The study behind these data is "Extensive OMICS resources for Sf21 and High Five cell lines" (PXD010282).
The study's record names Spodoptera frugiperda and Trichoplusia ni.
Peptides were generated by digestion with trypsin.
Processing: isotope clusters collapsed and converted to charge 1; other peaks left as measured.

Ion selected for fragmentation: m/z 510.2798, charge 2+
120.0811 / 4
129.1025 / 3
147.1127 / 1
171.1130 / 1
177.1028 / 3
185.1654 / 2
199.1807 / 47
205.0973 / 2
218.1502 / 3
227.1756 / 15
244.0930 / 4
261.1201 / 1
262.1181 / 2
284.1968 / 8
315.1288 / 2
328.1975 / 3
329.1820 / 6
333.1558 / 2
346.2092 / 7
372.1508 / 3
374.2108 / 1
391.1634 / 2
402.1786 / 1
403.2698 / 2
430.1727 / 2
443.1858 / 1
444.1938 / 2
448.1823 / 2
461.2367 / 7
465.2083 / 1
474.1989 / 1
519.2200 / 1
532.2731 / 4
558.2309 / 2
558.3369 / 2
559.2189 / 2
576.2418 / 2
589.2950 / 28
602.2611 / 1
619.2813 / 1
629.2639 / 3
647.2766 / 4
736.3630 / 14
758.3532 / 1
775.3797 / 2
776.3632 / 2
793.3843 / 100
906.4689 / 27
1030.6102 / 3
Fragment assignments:
imm. F: 120.0811
y1-H2O: 129.1025
y1: 147.1127
internal LG: 171.1130
internal GF-CO: 177.1028
a2: 199.1807
internal GF: 205.0973
y2: 218.1502
b2: 227.1756
internal DQ: 244.0930
internal GFG: 262.1181
b3: 284.1968
internal ADQ: 315.1288
y3-H2O: 328.1975
y3-NH3: 329.1820
internal GFGA: 333.1558
y3: 346.2092
internal GADQ: 372.1508
internal FGAD: 391.1634
y4: 461.2367
y5: 532.2731
y6: 589.2950
y7: 736.3630
y8-H2O: 775.3797
y8-NH3: 776.3632
y8: 793.3843
y9: 906.4689
Top candidate: ILGFGADQAK [99%]
PTMs: none
Taxon: Trichoplusia ni
Observed mass: 1018.545 Da
Residues the ladder does not order: none